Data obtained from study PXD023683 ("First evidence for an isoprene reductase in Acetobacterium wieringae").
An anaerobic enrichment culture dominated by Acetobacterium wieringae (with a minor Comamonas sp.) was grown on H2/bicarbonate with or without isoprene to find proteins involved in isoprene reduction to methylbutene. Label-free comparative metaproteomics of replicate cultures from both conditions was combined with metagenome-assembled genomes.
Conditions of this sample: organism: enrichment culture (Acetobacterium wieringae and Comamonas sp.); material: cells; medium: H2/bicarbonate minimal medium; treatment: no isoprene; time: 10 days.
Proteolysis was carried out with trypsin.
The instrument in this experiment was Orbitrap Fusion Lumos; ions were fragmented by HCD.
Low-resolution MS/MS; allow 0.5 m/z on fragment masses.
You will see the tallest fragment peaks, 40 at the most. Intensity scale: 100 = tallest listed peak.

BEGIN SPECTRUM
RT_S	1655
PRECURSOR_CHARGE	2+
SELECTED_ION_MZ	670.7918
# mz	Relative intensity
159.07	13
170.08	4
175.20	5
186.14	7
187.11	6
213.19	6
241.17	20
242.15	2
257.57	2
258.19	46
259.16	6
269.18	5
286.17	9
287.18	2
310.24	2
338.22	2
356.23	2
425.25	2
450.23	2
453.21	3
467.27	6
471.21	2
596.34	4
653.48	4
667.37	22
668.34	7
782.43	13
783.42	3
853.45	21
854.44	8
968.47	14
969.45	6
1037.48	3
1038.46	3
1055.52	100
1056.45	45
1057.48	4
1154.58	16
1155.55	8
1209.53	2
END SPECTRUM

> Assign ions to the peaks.
ion	m/z
y9	1055.52
a2	258.19
y9 isotope	1056.45
y5	667.37
y7	853.45
y10	1154.58
y8	968.47
y6	782.43
b2 or y2-H2O	286.17
y10 isotope	1155.55
y7 isotope	854.44
y5 isotope	668.34
y8 isotope	969.45
y3	467.27
b2-NH3	269.18
y1	175.20
y4	596.34
y6 isotope	783.42
b4-NH3	471.21
b3-NH3	356.23
y3-NH3	450.23

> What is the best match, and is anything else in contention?
WVSDADAEYER, probability 99%

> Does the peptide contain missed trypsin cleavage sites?
None present.

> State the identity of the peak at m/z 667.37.
The ion at m/z 667.37 is y5, corresponding to the last 5 residues (AEYER), charge 1+.

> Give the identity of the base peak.
The ion y9 gives the peak at m/z 1055.52; it corresponds to the last 9 residues (SDADAEYER), charge 1+.

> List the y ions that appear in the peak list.
y1, y3, y4, y5, y6, y7, y8, y9 and y10.